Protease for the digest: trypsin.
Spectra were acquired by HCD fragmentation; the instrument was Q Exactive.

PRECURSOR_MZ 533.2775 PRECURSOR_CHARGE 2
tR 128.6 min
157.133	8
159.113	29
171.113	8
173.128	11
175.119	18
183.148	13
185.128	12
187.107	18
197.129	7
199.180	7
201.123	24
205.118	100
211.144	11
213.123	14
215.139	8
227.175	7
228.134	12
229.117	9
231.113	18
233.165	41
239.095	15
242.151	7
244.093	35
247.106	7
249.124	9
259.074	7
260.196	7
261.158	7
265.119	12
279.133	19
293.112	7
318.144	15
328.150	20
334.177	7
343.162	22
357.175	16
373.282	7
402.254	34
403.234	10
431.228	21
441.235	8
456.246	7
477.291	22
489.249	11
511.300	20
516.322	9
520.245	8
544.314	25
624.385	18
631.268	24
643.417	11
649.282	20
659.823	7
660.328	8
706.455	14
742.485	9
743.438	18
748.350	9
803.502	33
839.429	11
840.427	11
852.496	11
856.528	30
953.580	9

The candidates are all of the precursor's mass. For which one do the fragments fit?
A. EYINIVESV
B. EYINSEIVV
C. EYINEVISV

Candidate C, EYINEVISV.

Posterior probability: 99%
Fragment annotation:
y2-H2O	187.107
y2	205.118
a2	265.119
b2	293.112
b4	520.245
b5-H2O	631.268
b5	649.282
b6	748.350